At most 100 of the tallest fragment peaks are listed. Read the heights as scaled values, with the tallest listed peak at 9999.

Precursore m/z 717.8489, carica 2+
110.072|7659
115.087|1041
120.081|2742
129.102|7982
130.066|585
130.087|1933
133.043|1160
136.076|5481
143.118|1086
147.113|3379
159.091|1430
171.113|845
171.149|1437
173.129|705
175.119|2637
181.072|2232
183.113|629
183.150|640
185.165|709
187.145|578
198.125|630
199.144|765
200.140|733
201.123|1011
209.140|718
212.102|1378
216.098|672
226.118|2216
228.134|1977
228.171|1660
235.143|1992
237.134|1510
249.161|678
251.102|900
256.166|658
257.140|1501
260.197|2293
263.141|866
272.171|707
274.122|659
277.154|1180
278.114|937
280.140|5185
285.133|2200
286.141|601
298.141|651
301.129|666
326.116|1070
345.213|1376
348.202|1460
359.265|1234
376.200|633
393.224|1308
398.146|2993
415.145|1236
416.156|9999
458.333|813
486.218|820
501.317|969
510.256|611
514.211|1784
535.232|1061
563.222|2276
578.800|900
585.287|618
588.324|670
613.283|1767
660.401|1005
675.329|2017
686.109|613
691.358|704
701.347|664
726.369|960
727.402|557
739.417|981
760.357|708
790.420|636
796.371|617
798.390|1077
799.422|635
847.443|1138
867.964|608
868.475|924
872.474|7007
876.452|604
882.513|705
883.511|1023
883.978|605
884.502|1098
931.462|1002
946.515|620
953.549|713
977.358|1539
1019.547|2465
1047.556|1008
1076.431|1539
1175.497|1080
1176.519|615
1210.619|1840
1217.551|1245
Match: DYHFPDSDVVLK, 99%
Elemental formula: C66H95N15O21
Mass error: +0.4 ppm
Explained intensity: 46%
Protein match: Cytochrome P450 monooxygenase (GEV33_009475, A0A8J6HEQ1)
Organism: Tenebrio molitor
Observed mass: 1433.683 Da
Residues the ladder does not order: D1-Y2, P5-D8
Marked peaks: 147.113 is y1, 260.197 is y2, 359.265 is y3, 458.333 is y4, 872.474 is y8, 1019.547 is y9, 578.800 is y10^2, 416.156 is b3, 563.222 is b4, 977.358 is b8, 1076.431 is b9, 1175.497 is b10, 129.102 is y1-H2O, 130.087 is y1-NH3, 398.146 is b3-H2O, 251.102 is a2, 535.232 is a4, 415.145 is PDSD internal, 514.211 is PDSDV internal, 613.283 is PDSDVV internal, 110.072 is immonium H, 120.081 is immonium F, 136.076 is immonium Y

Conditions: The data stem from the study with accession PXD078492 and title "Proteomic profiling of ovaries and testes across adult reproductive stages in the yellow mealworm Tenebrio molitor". The sample material stems from Tenebrio molitor. The peptides result from digestion with trypsin. Fragmentation: HCD; instrument: Q Exactive HF.